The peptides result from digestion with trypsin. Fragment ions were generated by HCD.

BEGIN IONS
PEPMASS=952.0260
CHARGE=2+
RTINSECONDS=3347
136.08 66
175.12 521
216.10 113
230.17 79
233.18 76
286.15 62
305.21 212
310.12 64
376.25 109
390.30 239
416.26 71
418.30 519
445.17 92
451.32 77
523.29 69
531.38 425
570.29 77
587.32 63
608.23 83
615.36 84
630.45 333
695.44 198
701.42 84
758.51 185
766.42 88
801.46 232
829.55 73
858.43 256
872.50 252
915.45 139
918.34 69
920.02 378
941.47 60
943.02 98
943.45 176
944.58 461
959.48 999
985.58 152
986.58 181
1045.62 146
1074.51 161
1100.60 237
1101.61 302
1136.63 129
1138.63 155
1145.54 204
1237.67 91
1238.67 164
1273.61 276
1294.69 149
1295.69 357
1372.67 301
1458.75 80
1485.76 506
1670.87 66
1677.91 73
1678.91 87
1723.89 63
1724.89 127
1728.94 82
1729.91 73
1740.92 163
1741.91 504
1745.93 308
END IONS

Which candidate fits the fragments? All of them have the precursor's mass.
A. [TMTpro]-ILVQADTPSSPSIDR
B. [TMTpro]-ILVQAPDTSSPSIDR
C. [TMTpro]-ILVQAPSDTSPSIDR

Answer: A

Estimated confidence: confident
Annotation:
175.12	y1
305.21	whole tag
390.30	a1
418.30	b1
531.38	b2
570.29	y5-NH3
587.32	y5
630.45	b3
758.51	b4
829.55	b5
858.43	y8
941.47	y9-H2O
943.02	precursor-H2O++
944.58	b6
959.48	y9
1045.62	b7
1074.51	y10
1145.54	y11
1273.61	y12
1372.67	y13
1485.76	y14
1728.94	b14